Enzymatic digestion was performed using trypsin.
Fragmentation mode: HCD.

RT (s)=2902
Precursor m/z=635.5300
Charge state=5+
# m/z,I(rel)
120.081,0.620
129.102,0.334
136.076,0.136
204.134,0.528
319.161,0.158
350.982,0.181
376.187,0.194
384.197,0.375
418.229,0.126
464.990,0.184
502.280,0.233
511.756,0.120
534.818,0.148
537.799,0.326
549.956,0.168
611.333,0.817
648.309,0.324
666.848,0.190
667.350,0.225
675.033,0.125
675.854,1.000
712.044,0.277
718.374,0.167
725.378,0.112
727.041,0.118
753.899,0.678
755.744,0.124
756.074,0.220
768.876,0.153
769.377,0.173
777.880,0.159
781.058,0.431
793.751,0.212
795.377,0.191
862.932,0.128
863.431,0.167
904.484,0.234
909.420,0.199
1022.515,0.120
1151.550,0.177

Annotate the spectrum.
675.854 (y12 2+); 611.333 (y11 2+); 753.899 (y14 2+); 120.081 (immonium F); 204.134 (y2); 129.102 (y1-H2O); 537.799 (y10 2+); 648.309 (b5); 904.484 (y17 2+); 502.280 (y9 2+); 667.350 (y12-H2O 2+ 13C); 756.074 (y21 3+ 13C); 793.751 (y22 3+); 909.420 (b7); 376.187 (VEF internal); 795.377 (b6); 666.848 (y12-H2O 2+); 1151.550 (b9); 769.377 (b13-H2O 2+ 13C); 863.431 (b15 2+ 13C); 777.880 (b13 2+); 319.161 (y3); 768.876 (b13-H2O 2+); 862.932 (b15 2+); 418.229 (y4); 675.033 (y19 3+); 755.744 (y21 3+); 511.756 (b8 2+); 1022.515 (b8)

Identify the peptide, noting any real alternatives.
FTRNEFNLESKSTIGVEFATRSIQVDGK
How sure: very strong
Alternatives: none

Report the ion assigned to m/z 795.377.
The ion at m/z 795.377 is b6, corresponding to the first 6 residues (FTRNEF), charge 1+.